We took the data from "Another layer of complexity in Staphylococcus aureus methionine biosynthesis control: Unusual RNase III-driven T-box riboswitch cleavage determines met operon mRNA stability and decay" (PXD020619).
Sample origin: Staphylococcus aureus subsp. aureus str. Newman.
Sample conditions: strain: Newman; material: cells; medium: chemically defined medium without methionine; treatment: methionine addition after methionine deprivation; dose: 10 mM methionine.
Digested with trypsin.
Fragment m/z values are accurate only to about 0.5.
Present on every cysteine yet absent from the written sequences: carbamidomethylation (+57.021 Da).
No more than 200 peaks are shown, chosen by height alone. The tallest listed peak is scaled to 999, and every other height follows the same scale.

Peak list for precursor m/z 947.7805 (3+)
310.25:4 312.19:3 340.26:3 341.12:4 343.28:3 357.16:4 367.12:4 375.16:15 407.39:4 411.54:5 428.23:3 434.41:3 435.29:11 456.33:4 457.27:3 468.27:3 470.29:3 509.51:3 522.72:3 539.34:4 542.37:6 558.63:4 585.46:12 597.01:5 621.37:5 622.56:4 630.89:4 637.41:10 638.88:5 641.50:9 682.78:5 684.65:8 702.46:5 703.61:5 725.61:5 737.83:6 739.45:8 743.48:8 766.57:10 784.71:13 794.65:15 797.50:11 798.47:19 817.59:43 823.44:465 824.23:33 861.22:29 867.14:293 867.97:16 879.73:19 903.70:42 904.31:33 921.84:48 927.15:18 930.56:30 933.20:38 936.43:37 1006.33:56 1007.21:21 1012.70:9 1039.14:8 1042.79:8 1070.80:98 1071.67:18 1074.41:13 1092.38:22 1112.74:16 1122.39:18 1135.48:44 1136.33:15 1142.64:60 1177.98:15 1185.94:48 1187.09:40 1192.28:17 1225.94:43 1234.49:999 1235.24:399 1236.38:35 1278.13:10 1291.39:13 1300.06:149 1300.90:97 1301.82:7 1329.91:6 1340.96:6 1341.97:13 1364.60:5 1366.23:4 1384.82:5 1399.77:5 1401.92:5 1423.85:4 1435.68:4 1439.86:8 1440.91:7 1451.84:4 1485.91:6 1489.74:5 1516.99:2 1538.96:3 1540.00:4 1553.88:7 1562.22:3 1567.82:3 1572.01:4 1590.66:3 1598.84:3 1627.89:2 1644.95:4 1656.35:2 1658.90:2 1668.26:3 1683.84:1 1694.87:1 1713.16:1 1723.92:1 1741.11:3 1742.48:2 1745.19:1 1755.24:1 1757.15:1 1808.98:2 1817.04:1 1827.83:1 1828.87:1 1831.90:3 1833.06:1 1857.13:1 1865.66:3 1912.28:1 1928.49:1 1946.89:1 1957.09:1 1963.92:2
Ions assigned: 823.44 (y21+++) | 867.14 (y22+++) | 1006.33 (y17++) | 1070.80 (y18++) | 1135.48 (y19++) | 1185.94 (y20++) | 1234.49 (y21++) | 1235.24 (b10) | 1236.38 (b10 isotope) | 1300.06 (y22++)
Candidates:
1. DQMPTEEEQFEAYK[Label:13C(6)15N(2)]EVLEAMGGK[Label:13C(6)15N(2)]R[Label:13C(6)15N(4)] [0.90]
Mods: a heavy SILAC label on K14, a heavy SILAC label on K23 and a heavy SILAC label on R24
Mass error: -0.4 ppm
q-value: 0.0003
Measured neutral mass: 2840.320 Da
Residues the ladder does not order: D1-Q2, E8-F10, E11-R24